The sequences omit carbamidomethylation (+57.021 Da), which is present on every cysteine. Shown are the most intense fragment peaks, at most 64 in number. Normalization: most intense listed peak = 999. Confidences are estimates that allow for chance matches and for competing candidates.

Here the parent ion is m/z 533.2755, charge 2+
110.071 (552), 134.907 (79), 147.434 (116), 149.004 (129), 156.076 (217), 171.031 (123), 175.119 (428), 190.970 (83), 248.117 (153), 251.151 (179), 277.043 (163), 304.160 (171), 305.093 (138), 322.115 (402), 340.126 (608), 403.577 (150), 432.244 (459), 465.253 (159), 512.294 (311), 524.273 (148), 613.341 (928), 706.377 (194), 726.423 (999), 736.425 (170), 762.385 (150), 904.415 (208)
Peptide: SDHLTTHVR
Confidence: 99%
Also possible: none close
PTMs: none
Calculated monoisotopic mass: 1064.5363 Da
Mass error: +0.1 ppm
Intensity explained: 68%
Bonds covered: 5 of 8
Precursor neutral mass: 1064.536 Da
Stretches of unproven order: S1-D2, T6-V8
Labelled peaks: 110.07 immonium H, 175.12 y1, 251.15 internal HL, 322.12 b3-H2O, 340.13 b3, 432.24 y7^2+, 512.29 y4, 524.27 p-H2O^2+, 613.34 y5, 726.42 y6

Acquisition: The sample: run type: standard. Fragmentation by HCD. Source: synthetic peptides.